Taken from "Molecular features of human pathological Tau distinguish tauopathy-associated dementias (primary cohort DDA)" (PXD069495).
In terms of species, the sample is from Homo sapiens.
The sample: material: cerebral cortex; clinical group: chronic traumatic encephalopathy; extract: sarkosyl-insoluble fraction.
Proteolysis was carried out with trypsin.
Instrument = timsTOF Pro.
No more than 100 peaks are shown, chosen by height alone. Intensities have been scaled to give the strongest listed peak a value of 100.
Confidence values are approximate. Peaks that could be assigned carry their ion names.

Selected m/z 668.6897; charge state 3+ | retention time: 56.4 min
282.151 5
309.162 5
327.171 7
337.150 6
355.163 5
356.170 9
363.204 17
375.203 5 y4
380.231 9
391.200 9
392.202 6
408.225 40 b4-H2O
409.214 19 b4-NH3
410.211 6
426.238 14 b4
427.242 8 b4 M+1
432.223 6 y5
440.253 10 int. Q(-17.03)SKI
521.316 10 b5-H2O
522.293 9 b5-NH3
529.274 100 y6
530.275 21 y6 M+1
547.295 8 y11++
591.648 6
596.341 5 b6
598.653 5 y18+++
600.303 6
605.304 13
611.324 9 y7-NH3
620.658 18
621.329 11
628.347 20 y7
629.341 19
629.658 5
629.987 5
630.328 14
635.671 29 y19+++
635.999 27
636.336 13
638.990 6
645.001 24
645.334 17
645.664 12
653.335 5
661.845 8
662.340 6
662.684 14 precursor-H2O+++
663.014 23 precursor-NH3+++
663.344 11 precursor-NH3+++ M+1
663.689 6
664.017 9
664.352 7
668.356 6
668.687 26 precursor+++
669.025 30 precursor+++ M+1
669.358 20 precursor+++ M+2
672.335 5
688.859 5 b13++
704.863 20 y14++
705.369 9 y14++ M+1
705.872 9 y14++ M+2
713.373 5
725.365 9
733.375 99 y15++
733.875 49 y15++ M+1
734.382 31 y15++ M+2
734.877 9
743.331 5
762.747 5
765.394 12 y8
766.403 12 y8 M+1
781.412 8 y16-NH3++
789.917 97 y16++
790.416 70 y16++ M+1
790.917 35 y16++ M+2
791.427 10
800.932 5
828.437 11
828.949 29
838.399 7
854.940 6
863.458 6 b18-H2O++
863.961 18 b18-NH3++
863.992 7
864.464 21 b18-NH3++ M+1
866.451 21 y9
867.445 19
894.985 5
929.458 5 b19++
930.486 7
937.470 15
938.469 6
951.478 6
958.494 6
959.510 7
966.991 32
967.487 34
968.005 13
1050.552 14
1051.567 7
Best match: VQ(-17.03)SKIGSLDNITHVPGGGNK, about even